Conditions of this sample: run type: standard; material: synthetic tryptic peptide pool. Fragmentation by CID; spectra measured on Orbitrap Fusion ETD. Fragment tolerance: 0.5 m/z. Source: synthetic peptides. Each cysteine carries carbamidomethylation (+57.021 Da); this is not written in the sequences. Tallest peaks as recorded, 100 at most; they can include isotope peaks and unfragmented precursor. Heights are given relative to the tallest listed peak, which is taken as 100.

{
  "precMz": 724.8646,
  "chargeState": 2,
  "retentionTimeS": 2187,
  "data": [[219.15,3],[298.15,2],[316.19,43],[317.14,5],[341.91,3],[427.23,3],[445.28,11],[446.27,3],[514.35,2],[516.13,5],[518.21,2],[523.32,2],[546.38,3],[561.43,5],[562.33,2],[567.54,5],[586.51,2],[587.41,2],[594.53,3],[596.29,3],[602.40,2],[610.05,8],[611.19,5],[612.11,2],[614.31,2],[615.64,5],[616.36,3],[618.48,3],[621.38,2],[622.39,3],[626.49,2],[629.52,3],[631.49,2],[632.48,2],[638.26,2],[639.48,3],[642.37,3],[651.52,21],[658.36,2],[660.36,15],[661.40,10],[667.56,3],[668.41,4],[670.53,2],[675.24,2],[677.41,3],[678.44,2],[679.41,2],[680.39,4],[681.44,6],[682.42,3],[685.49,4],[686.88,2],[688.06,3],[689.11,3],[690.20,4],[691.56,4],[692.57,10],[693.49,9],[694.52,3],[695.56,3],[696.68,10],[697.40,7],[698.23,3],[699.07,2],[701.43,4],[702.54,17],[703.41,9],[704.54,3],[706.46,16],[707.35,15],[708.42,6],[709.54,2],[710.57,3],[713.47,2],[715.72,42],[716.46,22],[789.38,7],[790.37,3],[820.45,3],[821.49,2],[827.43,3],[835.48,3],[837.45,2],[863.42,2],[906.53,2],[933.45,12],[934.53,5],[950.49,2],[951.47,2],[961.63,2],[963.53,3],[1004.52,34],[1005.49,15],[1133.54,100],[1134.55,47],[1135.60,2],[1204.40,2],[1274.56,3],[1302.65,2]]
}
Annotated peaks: 1133.54: b10, 1134.55: b10 13C, 316.19: y3, 715.72: prec-H2O++, 1004.52: b9, 651.52: b12++, 660.36: b6, 1005.49: b9 13C, 933.45: b8, 445.28: y4, 789.38: y7, 934.53: b8 13C, 561.43: b5, 516.13: y5, 820.45: b7, 219.15: y2, 427.23: y4-H2O, 790.37: y7 13C, 446.27: y4 13C, 642.37: b6-H2O, 821.49: b7 13C, 1302.65: y11-H2O, 562.33: b5 13C, 298.15: y3-H2O
Hits:
#1 AGLRYVCLAEPAE (high)
Elemental formula: C63H101N17O20S; Calculated mass: 1447.7129 Da; Explained intensity: 55%; Cleavages seen: 8 of 12; Precursor neutral mass: 1447.715 Da; Specificity: one end was not made by the enzyme; Order not shown by the fragments: A1-Y5